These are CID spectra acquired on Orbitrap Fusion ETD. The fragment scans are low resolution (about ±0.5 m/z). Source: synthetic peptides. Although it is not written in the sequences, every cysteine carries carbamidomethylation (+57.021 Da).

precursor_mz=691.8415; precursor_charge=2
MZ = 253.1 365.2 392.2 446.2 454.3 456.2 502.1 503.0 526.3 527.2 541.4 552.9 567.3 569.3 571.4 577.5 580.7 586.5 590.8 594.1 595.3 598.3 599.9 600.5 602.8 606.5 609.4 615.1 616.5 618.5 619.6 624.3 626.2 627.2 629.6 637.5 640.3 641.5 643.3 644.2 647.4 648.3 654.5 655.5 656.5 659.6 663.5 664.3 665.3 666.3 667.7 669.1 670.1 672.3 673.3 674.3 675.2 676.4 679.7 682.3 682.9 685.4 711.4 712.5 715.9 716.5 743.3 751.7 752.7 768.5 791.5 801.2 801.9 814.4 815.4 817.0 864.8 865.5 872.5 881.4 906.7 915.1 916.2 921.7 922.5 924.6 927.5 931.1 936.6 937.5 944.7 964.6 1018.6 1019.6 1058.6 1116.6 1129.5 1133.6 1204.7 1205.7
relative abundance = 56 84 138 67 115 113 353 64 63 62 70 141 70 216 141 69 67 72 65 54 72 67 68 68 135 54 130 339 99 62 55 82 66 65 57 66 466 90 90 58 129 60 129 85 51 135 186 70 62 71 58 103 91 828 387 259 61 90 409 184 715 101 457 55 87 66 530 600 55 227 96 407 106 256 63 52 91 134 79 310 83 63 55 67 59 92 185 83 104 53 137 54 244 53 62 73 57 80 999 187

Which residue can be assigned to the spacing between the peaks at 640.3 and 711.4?
gap=71.1; residue=alanine (A); residue mass=71.0

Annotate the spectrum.
365.2 is y_3 +DAC; 502.1 is y_4 +H; 615.1 is y_5 +L; 672.3 is y_6 +G; 743.3 is y_7 +A; 814.4 is y_8 +A; 927.5 is y_9 +L; 599.9 is y_12++ +EAA; 456.2 is b_5; 569.3 is b_6 +L; 640.3 is b_7 +A; 711.4 is b_8 +A; 768.5 is b_9 +G; 881.4 is b_10 +L; 1018.6 is b_11 +H; 1133.6 is b_12 +D; 1204.7 is b_13 +A; 602.8 is b_13++; 541.4 is a_6; 682.9 is prec-H2O++; 503.0 is y_4 M+1; 641.5 is b_7 M+1; 673.3 is y_6 M+1; 712.5 is b_8 M+1; 815.4 is y_8 M+1; 1019.6 is b_11 M+1; 1205.7 is b_13 M+1

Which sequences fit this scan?
#1 ALEAALAAGLHDAC (confidence 99%)

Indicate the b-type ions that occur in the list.
b5, b6, b7, b8, b9, b10, b11, b12 and b13.